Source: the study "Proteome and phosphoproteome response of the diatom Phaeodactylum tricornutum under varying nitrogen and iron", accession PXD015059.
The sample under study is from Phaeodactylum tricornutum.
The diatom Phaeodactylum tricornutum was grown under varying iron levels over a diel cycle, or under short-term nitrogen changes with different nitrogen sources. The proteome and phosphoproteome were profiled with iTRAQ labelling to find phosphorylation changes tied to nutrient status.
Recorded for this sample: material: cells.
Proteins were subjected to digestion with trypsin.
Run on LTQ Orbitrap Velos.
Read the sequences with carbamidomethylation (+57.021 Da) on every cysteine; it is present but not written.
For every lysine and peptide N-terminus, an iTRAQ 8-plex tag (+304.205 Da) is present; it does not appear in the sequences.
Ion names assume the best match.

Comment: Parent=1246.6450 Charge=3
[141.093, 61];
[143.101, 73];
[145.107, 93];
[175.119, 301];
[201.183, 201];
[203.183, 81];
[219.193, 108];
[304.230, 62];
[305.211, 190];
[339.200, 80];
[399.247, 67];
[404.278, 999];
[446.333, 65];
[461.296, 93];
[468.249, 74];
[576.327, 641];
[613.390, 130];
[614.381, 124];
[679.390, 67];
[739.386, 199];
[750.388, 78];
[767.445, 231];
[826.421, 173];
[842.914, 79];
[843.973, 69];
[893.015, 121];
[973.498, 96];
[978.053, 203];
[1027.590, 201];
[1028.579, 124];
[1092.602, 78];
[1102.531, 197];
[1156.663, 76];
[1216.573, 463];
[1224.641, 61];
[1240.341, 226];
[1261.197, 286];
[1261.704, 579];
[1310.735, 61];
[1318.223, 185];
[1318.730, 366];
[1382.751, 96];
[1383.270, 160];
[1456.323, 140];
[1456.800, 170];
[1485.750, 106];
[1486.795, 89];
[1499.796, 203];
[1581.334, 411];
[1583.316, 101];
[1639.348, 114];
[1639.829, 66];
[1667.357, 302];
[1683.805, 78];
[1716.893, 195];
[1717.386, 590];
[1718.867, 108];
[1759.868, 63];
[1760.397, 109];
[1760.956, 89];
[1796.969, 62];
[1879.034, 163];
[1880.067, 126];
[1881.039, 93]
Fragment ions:
m/z 175.119: y1
m/z 767.445: y7
m/z 679.390: y12(2+)
m/z 893.015: y16(2+)
m/z 978.053: y18(2+)
m/z 1027.590: y19(2+)
m/z 1261.197: y23(2+)
m/z 1318.223: y24(2+)
m/z 1382.751: y25(2+)
m/z 1499.796: y27(2+)
m/z 1581.334: y28(2+)
m/z 1667.357: y30(2+)
m/z 404.278: b1
m/z 461.296: b2
m/z 576.327: b3
m/z 739.386: b4
m/z 826.421: b5
m/z 973.498: b6
m/z 1102.531: b7
m/z 1216.573: b8
m/z 1683.805: b12
m/z 1485.750: b24(2+)
m/z 1717.386: b29(2+)
m/z 1880.067: y17-H2O
m/z 1881.039: y17-NH3
m/z 1240.341: prec-H2O(3+)
m/z 339.200: internal PLQ
m/z 305.211: intact tag
m/z 1261.704: y23(2+) 13C
m/z 1318.730: y24(2+) 13C
Shortlist:
* VGDYSFENPLQEVGLVQSLYASLRPPGIVER isolated at M+1 (0.90)
Elemental formula: C162[13C]7H266N43[15N]O51; Calculated monoisotopic mass: 3735.9779 Da; Cleavages seen: 15 of 30; Taxon: Phaeodactylum tricornutum